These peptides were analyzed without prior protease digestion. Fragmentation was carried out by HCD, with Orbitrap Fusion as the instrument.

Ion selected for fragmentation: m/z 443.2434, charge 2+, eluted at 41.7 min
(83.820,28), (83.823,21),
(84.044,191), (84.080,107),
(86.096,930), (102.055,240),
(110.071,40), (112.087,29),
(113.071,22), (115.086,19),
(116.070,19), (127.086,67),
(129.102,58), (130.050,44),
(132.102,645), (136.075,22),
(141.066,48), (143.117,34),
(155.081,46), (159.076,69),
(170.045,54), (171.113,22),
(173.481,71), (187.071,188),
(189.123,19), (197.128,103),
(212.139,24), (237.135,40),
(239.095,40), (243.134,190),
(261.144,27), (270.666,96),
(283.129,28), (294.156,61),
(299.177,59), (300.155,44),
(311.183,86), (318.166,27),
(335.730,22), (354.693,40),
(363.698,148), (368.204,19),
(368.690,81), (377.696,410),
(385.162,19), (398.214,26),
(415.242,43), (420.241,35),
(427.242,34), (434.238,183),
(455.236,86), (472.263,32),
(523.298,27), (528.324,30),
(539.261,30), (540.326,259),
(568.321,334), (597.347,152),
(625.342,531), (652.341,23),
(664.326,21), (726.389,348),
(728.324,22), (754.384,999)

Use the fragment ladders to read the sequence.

The uncharged mass of the precursor at m/z 443.2434 (2+) is 884.472 Da.

The y series is read from the C-terminus and starts from water plus a proton (19.018):
y1 132.102: +113.084 = L/I
y2 261.144: +129.042 = E
y3 318.166: +57.022 = G
End of the y ladder to MH+: 567.31 = an unread stretch

Take a proton (1.007) as the start and read the b series from the N-terminus:
b2 155.081: +154.074 = a gap that fits G + P (order open)
b3 311.183: +156.102 = R
b4 398.214: +87.031 = S
b5 455.236: +57.022 = G
b6 568.321: +113.085 = L/I
b7 625.342: +57.021 = G
b8 754.384: +129.042 = E
From the final b ion to the full peptide (MH+, water subtracted): 113.08 = L/I

These steps get as far as (154.074 Da)RSGLGEL, leaving the gaps open. Read L as L or I.

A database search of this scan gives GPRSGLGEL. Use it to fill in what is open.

154.074: GP, 154.074 by calculation
Its calculated mass is 884.472 Da, and the precursor gives 884.472.

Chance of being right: 99%
Peak labels: 84.044 Imm-E-H2O; 86.096 Imm-L/I; 102.055 Imm-E; 112.087 Imm-R-NH3; 127.086 a2+; 132.102 y1+; 143.117 int. GL-CO; 155.081 b2+; 159.076 int. GE-CO; 171.113 int. GL; 187.071 int. GE; 243.134 y2-H2O+; 261.144 y2+; 294.156 b3-NH3+; 300.155 y3-H2O+; 311.183 b3+; 318.166 y3+; 368.690 b8-H2O++; 377.696 b8++; 398.214 b4+; 427.242 a5+; 434.238 precursor-H2O++; 455.236 b5+; 540.326 a6+; 568.321 b6+; 597.347 a7+; 625.342 b7+; 726.389 a8+; 754.384 b8+